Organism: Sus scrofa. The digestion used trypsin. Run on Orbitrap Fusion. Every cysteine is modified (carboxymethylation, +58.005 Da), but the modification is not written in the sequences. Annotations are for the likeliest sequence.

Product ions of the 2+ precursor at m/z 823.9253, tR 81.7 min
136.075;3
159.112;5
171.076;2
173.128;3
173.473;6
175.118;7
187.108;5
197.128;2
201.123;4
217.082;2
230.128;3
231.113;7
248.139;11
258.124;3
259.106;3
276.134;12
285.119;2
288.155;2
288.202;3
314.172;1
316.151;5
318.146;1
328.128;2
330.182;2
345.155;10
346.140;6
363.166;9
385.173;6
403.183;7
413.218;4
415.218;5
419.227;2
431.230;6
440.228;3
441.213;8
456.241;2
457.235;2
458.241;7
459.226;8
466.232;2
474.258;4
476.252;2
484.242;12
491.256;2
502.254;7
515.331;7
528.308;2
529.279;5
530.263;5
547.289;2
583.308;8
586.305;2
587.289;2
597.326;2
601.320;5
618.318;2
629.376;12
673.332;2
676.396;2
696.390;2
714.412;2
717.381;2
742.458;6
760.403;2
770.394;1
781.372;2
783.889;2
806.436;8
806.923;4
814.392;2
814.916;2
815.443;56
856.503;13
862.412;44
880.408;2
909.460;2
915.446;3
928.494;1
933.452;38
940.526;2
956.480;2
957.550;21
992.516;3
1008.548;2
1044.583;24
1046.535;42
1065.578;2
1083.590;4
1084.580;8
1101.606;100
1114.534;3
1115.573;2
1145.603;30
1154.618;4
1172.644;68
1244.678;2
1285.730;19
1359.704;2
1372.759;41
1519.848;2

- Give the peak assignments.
  m/z 175.118: y1+
m/z 491.256: y5+
m/z 862.412: y8+
m/z 933.452: y9+
m/z 1046.535: y10+
m/z 1145.603: y11+
m/z 1244.678: y12+
m/z 1359.704: y13+
m/z 187.108: b2+
m/z 288.155: b3+
m/z 403.183: b4+
m/z 502.254: b5+
m/z 601.320: b6+
m/z 714.412: b7+
m/z 915.446: y9-H2O+
m/z 385.173: b4-H2O+
m/z 484.242: b5-H2O+
m/z 583.308: b6-H2O+
m/z 696.390: b7-H2O+
m/z 159.112: a2+
m/z 474.258: a5+
m/z 814.916: precursor-H2O++
m/z 314.172: int. DVV
m/z 316.151: int. VTD
m/z 415.218: int. VTDV

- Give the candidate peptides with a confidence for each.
  - SVTDVVIAPLCTSAGR	99%
Apparently also in the isolation window: QFSLAGSTNLNGGLLR [z=2] - b2+ 276.134, y2+ 288.202, b3+ 363.166, b4+ 476.252, y5+ 515.331, b5+ 547.289, y6+ 629.376, y7+ 742.458, y8+ 856.503, y9+ 957.550, y10+ 1044.583, y11+ 1101.606, y12+ 1172.644, y13+ 1285.730, y14+ 1372.759